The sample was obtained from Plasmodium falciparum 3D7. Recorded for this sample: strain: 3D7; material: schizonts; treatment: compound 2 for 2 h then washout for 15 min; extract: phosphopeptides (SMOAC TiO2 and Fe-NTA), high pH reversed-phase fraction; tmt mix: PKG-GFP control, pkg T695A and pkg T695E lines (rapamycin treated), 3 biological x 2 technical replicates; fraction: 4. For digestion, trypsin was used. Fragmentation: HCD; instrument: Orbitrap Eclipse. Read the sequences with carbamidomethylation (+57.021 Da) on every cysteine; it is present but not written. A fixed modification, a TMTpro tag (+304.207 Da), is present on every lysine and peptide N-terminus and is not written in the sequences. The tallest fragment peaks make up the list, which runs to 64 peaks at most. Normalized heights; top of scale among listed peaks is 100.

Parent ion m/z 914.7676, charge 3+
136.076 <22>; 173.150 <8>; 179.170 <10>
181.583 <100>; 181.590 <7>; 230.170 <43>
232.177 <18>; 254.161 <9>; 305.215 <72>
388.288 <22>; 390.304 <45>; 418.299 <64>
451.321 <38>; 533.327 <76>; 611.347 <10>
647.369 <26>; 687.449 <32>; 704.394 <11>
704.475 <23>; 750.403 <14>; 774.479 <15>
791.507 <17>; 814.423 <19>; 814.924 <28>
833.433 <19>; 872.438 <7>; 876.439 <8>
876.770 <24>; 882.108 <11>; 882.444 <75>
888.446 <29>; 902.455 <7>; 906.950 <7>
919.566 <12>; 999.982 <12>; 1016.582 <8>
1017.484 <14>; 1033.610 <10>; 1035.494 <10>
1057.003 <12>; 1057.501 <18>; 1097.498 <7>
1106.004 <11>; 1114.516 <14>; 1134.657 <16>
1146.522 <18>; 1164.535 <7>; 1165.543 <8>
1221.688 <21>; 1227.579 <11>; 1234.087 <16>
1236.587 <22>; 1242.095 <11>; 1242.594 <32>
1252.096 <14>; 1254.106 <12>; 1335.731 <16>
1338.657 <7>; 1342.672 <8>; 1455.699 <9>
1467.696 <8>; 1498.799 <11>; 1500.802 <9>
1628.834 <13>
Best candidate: IDNGES(ph)DEYNSTNQSPRK [firm]
PTMs: phosphorylation on S6; Molecular formula: C98[13C]14H179N28[15N]4O45P; Theoretical neutral mass: 2741.2791 Da; Mass error: +0.7 ppm; Intensity explained: 52%; Bonds covered: 15 of 17; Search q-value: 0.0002; From protein: YrhK domain-containing protein (PF3D7_1437500, Q8IL91); Protein positions: 9-26; Organism: Plasmodium falciparum; Measured neutral mass: 2741.281 Da; Order taken from the database: S6-D7, P16-R17
Peaks accounted for: 136.08: Imm-Y, 254.16: internal PR, 305.22: whole tag, 390.30: a1, 418.30: b1, 451.32: y1, 533.33: b2, 611.35: y8^2, 647.37: b3, 687.45: y3-17, 704.39: b4, 704.48: y3, 774.48: y4-17, 791.51: y4, 814.42: y11^2, 814.92: y11^2 M+1, 833.43: b5, 882.11: prec-98^3, 902.46: b6-98, 919.57: y5, 1016.58: y6-17, 1017.48: b7-98, 1033.61: y6, 1097.50: b17-98^2, 1134.66: y7, 1146.52: b8-98, 1221.69: y8, 1335.73: y9, 1498.80: y10